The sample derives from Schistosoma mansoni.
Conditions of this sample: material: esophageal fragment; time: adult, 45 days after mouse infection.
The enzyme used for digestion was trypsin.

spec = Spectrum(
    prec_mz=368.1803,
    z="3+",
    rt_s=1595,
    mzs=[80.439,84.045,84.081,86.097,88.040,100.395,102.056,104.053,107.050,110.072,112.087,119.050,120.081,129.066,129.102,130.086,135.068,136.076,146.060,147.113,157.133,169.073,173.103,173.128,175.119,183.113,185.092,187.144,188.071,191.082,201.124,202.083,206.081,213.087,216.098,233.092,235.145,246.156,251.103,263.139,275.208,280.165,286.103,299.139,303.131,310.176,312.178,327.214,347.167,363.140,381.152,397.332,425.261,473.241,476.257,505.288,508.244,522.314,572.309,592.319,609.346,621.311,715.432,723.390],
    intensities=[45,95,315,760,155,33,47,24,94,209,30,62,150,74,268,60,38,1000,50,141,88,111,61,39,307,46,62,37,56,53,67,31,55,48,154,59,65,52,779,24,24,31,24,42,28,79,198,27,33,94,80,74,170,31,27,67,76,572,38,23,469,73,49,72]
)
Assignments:
175.119,y1
312.178,y2
425.261,y3
522.314,y4
609.346,y5
723.390,y6
505.288,y4-NH3
592.319,y5-NH3
88.040,a1
251.103,a2
185.092,internal SP
202.083,internal NS
216.098,internal TN
303.131,internal TNS
86.097,imm(L/I)
110.072,imm(H)
112.087,imm(R-NH3)
136.076,imm(Y)
Proposed peptide: DYTNSPLHR (secure)
Elemental formula: C47H71N15O16
Theoretical neutral mass: 1101.5203 Da
Mass error: -1.1 ppm
Share of listed intensity explained: 62%
Cleavages seen: 6 of 8
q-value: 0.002
Source protein: Polypyrimidine tract binding protein, putative (A0A3Q0KMW9)
Protein positions: 501-509
Species: Schistosoma mansoni
Neutral mass: 1101.519 Da